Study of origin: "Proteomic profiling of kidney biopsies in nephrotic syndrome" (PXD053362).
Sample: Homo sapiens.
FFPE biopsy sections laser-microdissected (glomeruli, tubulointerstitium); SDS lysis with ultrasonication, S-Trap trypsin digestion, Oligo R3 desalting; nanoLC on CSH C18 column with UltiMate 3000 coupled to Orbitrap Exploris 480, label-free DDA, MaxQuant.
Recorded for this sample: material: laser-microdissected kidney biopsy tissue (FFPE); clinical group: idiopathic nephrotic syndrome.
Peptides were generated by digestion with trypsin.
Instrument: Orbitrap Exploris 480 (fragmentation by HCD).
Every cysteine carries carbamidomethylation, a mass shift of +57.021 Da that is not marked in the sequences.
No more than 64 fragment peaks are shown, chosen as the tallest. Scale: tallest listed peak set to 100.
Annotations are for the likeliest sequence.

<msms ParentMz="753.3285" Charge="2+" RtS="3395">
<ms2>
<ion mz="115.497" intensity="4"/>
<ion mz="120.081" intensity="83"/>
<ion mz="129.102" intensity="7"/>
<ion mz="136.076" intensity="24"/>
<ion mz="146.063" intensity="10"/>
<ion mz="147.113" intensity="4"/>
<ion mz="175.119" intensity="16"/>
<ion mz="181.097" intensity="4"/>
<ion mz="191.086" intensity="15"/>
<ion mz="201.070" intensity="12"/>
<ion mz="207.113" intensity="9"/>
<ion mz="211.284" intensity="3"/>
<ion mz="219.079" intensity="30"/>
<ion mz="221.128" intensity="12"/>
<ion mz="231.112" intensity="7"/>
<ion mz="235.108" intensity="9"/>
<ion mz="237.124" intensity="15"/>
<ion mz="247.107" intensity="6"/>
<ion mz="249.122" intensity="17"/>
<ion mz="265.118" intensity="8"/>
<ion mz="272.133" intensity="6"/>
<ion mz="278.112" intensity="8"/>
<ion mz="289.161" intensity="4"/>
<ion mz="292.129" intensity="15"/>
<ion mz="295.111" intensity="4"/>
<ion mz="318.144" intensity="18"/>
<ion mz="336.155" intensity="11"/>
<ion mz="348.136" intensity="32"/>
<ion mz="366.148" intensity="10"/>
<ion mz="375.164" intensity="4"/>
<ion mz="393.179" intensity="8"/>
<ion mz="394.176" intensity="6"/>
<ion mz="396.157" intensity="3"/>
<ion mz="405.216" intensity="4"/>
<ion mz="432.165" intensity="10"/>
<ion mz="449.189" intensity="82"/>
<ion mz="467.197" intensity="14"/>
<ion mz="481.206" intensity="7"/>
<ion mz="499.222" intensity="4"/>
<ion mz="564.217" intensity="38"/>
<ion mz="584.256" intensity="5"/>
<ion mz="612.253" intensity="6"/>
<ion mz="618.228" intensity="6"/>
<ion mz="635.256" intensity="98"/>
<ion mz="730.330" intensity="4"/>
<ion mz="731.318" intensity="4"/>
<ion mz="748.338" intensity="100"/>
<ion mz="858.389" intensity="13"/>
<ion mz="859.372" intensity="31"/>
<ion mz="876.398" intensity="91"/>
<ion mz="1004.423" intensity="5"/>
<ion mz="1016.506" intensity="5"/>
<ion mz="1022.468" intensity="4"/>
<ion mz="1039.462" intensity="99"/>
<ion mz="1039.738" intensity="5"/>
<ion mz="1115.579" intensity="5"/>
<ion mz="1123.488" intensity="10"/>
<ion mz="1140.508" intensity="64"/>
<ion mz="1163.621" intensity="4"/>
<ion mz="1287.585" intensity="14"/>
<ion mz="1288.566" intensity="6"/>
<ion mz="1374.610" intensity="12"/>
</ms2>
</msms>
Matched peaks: 120.081: imm(F) | 136.076: imm(Y) | 175.119: y1+ | 191.086: a2+ | 201.070: b2-H2O+ | 207.113: internal SF-CO | 219.079: b2+ | 221.128: internal FT-CO | 231.112: internal FT-H2O | 235.108: internal SF | 237.124: internal TY-CO | 247.107: internal TY-H2O | 249.122: internal FT | 265.118: internal TY | 272.133: y2-NH3+ | 289.161: y2+ | 292.129: internal YQ | 318.144: internal SFT-H2O | 336.155: internal SFT | 348.136: b3-H2O+ | 366.148: b3+ | 375.164: internal TYQ-H2O | 393.179: internal TYQ | 405.216: internal YQI | 432.165: y3-NH3+ | 449.189: y3+ | 467.197: b4+ | 564.217: y4+ | 612.253: b5-H2O+ | 618.228: y5-NH3+ | 635.256: y5+ | 730.330: y6-H2O+ | 731.318: y6-NH3+ | 748.338: y6+ | 858.389: y7-H2O+ | 859.372: y7-NH3+ | 876.398: y7+ | 1039.462: y8+ | 1123.488: y9-NH3+ | 1140.508: y9+ | 1287.585: y10+ | 1374.610: y11+
Sequences that fit:
1. MSFTYQIADCNR	0.99
PTMs: only the fixed ones
Elemental formula: C63H96N18O21S2
Calculated monoisotopic mass: 1504.6439 Da
Explained intensity: 91%
Backbone bonds with an ion: 11 of 11
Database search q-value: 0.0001
Source protein: Cubilin (CUBN, O60494)
Protein's organism: Homo sapiens
Residues whose order the peaks leave open: none